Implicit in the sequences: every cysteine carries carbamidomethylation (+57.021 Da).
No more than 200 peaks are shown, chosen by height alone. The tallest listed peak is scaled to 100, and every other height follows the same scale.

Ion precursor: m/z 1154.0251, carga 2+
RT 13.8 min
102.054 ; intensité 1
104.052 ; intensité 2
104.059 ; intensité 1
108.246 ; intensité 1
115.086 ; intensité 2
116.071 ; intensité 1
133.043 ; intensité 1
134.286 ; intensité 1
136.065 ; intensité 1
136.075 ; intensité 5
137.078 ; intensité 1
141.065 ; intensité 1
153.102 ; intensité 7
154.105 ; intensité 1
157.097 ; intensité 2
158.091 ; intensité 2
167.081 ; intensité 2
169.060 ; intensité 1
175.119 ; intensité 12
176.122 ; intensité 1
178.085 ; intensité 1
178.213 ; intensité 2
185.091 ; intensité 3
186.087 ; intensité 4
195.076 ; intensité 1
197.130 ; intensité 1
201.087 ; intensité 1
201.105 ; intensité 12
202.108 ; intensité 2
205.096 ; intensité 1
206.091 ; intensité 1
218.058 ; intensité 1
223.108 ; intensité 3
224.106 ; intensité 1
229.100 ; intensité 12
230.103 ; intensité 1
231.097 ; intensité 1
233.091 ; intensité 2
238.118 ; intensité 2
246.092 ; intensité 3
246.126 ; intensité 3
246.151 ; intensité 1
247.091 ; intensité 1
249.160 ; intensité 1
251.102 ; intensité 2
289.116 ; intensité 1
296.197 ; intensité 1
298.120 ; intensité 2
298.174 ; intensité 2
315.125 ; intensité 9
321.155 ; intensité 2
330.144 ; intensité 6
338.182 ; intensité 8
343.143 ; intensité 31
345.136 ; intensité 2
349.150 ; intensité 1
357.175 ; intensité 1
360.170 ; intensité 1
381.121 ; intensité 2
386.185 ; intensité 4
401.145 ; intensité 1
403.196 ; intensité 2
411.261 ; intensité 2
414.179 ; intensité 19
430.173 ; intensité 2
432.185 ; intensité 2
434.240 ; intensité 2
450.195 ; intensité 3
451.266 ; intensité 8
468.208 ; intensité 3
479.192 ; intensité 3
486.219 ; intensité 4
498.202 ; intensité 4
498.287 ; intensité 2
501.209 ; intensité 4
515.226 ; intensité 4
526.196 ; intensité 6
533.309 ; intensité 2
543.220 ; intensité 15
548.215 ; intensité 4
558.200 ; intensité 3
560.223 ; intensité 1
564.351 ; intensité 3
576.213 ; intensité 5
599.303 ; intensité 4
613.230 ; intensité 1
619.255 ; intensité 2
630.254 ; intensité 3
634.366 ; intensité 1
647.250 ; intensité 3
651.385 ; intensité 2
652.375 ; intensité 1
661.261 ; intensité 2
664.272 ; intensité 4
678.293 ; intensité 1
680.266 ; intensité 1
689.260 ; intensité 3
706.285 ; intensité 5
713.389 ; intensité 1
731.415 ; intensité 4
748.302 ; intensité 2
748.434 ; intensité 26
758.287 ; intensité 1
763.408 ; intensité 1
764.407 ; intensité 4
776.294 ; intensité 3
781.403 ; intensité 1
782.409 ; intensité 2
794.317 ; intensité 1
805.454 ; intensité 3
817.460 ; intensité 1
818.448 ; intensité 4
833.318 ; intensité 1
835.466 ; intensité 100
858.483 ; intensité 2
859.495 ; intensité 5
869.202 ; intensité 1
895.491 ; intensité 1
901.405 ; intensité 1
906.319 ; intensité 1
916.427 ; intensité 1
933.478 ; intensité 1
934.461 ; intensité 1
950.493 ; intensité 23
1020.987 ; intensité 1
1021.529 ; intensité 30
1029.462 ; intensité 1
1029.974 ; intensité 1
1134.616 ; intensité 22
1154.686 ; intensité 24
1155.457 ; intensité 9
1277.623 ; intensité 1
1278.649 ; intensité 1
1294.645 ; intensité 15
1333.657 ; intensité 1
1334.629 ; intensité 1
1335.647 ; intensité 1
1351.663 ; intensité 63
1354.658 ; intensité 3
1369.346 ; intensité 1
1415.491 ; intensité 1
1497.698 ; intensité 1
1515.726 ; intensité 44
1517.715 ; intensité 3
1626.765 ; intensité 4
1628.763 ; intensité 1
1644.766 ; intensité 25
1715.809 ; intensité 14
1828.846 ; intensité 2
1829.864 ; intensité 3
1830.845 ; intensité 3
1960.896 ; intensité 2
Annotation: y7 (835.466); y12 (1351.663); internal PMN (343.143); y9 (1021.529); y6 (748.434); y8 (950.493); y10 (1134.616); internal PMNA (414.179); y11 (1294.645); internal PMNAE (543.220); y1 (175.119); internal PM-CO (201.105); internal PM (229.100); y3 (451.266); y2 (338.182); b3-H2O (330.144); imm. Y (136.075); b5-NH3 (576.213); internal PMNAEY (706.285); internal NA (186.087); b6 (664.272); y6-NH3 (731.415); b4 (479.192); b6-NH3 (647.250); b7-NH3 (776.294); y4 (564.351); a2 (223.108); y16 M+1 (1829.864); internal SP (185.091); internal MN (246.092); internal YGC (381.121); b2-H2O (233.091); internal SPMN (430.173); imm. M (104.052); internal SP-CO (157.097); y1-NH3 (158.091); y2-NH3 (321.155); internal PM-CO M+1 (202.108); y3-NH3 (434.240); b2 (251.102); y5 (651.385); internal PSL (298.174); internal SP-H2O (167.081); internal PSLL (411.261); y16 (1828.846); y7-H2O (817.460); y1 M+1 (176.122); y12-NH3 (1334.629); y13-NH3 (1497.698); y11-NH3 (1277.623); imm. Y M+1 (137.078); internal AE (201.087); internal GC (218.058); internal PM M+1 (230.103); y12-H2O (1333.657); imm. C(cam) (133.043); imm. E (102.054)
Hits:
- YSPMNAEYGCLADSPSLLYR 99%
Modified residues: only the fixed ones
Formula: C101H151N25O33S2
Share of listed intensity explained: 63%
Backbone bonds with an ion: 15 of 19
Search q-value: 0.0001
Observed mass: 2306.036 Da

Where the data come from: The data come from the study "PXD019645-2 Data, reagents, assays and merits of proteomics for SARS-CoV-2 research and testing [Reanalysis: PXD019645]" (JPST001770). Digestion protease: trypsin. MS instrument: Orbitrap Fusion Lumos.